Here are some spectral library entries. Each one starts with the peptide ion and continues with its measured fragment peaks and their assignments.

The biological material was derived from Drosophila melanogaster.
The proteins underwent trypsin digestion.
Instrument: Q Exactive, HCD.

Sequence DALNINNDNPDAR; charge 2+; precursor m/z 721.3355
(102.055, 0.064)
(110.071, 0.107)
(120.081, 0.080)
(129.102, 0.193)
(130.086, 0.077)
(136.076, 0.108)
(143.081, 0.104)
(147.113, 0.161)
(159.076, 0.193) (a2)
(171.113, 0.095)
(175.119, 0.304) (y1)
(183.113, 0.068)
(185.128, 0.095)
(187.071, 0.373) (b2)
(199.180, 0.299)
(200.139, 0.192)
(201.123, 0.107)
(215.139, 0.075)
(218.150, 0.061)
(225.098, 0.071)
(226.168, 0.131)
(227.175, 1.000)
(228.134, 0.350)
(237.123, 0.196)
(246.156, 0.689) (y2)
(249.159, 0.091)
(253.118, 0.097)
(255.133, 0.071)
(272.159, 0.099) (a3)
(284.196, 0.122)
(293.148, 0.068)
(295.237, 0.079)
(300.155, 0.238) (b3)
(303.177, 0.063)
(312.129, 0.073)
(312.264, 0.074)
(327.167, 0.066)
(331.233, 0.093)
(340.259, 0.958)
(383.301, 0.074)
(385.246, 0.073)
(411.296, 0.108)
(414.198, 0.214) (b4)
(444.320, 0.086)
(458.236, 0.216) (y4)
(461.211, 0.093)
(475.329, 0.082)
(477.272, 0.176)
(498.328, 0.074)
(513.339, 0.247)
(527.283, 0.071) (b5)
(548.246, 0.140)
(556.392, 0.063)
(572.278, 0.337) (y5)
(605.365, 0.153)
(648.415, 0.076)
(687.304, 0.127) (y6)
(801.346, 0.210) (y7)
(898.365, 0.142) (y8-NH3)
(915.391, 0.720) (y8)
(926.365, 0.067)
(1028.474, 0.284) (y9)
(1125.492, 0.079) (y10-NH3)
(1142.517, 0.227) (y10)
How sure: very strong, 99%